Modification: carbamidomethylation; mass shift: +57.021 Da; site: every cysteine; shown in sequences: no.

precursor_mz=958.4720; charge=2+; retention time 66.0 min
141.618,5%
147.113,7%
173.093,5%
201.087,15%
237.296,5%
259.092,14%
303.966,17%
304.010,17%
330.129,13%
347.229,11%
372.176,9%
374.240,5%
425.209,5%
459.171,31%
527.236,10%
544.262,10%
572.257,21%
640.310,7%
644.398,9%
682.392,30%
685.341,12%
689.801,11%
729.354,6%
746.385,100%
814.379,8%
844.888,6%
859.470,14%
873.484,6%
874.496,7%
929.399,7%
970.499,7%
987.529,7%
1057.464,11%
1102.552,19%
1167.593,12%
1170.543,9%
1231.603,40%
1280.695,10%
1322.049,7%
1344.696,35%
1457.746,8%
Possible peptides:
  AEEEILEDQLPM[+15.9949]QNLK: 0.80
  AEEEILEDQLP[+15.9949]MQNLK: 0.20
These differ only in where the modification sits.
Protein: NADH:ubiquinone oxidoreductase subunit V3 (NDUFV3, A0A3Q1N7L1) | Residues: 404-419 | Species: Bos taurus | Neutral mass: 1914.929 Da
Peak annotations (top candidate): y1 at 147.113, y3 at 374.240, y6 at 746.385, y7 at 859.470, y8 at 987.529, y9 at 1102.552, y10 at 1231.603, y11 at 1344.696, y12 at 1457.746, b2 at 201.087, b3 at 330.129, b4 at 459.171, b5 at 572.257, b6 at 685.341, b7 at 814.379, b8 at 929.399, b9 at 1057.464, b10 at 1170.543, y6-CH4SO at 682.392, y6-NH3 at 729.354, y8-NH3 at 970.499, y10-CH4SO at 1167.593, a2 at 173.093, a5 at 544.262, internal EE at 259.092, internal EEI at 372.176

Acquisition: Sample source (organism): Bos taurus. Experimental condition: material: hypothalamic arcuate nucleus. Digested with trypsin. Which instrument and fragmentation? Q Exactive HF and HCD.